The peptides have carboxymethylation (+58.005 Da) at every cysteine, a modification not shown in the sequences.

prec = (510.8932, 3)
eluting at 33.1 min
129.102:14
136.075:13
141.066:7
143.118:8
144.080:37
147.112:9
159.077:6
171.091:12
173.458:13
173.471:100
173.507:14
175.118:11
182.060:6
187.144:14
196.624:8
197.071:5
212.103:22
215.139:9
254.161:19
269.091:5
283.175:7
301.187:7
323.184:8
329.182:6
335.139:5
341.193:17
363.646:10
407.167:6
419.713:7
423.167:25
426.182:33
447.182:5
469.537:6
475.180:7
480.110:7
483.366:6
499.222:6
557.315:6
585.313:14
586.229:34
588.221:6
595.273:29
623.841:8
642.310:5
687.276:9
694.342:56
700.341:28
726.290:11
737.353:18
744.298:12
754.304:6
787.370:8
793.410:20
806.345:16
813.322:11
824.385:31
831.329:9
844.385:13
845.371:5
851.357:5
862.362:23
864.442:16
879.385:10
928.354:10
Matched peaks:
586.23 y(4)
700.34 b(6)
423.17 y(3)
254.16 b(2)
341.19 b(3)
585.31 b(5)
136.08 imm. Y
744.30 y(6)
813.32 y(7)-H2O
175.12 y(1)
726.29 y(6)-H2O
363.65 y(6)-H2O++
928.35 y(8)-H2O
831.33 y(7)
687.28 y(5)
787.37 b(7)
323.18 b(3)-H2O
407.17 y(7)-H2O++
335.14 y(5)-H2O++
Match: RPSPFDSGTYSCR [secure]
Precursor error: +0.6 ppm; Explained intensity: 28%; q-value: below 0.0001; Precursor neutral mass: 1529.658 Da

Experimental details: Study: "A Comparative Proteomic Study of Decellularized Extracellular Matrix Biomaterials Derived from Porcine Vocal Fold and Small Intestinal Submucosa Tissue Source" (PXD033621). Species sampled: Sus scrofa. Recorded for this sample: material: vocal fold; treatment: decellularized. The digest was prepared with trypsin. The spectra were recorded on Orbitrap Fusion.